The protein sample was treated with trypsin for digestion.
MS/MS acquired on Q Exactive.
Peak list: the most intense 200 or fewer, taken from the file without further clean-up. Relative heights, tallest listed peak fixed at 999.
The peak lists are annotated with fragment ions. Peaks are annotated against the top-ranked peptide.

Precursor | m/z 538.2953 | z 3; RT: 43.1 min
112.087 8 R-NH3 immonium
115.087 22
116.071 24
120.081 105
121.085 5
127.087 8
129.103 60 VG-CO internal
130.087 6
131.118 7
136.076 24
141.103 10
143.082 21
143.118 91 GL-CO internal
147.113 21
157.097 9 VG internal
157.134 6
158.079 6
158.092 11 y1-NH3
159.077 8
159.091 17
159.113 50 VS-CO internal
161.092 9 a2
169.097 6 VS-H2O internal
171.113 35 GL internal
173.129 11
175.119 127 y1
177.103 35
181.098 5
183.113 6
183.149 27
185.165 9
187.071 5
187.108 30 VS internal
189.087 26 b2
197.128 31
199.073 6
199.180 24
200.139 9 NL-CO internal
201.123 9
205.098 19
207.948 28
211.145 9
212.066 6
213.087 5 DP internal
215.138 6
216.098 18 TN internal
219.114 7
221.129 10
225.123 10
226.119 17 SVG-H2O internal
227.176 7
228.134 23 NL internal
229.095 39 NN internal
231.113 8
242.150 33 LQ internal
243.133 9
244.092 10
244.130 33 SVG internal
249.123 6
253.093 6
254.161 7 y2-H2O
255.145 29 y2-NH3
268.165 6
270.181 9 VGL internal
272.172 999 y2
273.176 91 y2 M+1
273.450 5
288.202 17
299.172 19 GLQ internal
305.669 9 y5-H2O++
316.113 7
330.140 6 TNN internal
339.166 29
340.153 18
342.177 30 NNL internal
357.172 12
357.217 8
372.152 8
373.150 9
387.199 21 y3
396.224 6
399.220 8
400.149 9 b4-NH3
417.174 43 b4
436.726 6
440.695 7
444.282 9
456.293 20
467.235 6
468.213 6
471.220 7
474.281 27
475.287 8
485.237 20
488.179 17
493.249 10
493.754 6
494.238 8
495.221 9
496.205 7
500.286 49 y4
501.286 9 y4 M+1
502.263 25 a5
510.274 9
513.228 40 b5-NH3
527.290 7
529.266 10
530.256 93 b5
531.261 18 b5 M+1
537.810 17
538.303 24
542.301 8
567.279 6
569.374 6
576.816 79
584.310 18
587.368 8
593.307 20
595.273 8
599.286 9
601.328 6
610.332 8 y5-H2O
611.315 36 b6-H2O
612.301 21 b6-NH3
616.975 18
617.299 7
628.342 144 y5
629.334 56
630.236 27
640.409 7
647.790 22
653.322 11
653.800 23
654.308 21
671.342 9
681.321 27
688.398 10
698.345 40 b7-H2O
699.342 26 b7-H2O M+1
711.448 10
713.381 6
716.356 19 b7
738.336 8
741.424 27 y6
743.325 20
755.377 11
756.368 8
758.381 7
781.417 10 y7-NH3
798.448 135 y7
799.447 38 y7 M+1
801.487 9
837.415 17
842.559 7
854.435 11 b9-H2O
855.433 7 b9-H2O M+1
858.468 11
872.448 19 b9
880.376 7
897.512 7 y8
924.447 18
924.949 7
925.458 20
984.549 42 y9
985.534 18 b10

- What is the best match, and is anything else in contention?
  {"STNNLVSVGLQLDPR": "99%"}

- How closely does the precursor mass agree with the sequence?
  Referenced to the computed m/z of 538.2933, the error is +3.7 ppm.

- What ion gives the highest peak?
  The ion y2 accounts for m/z 272.172: the last 2 residues (PR), charge 1+.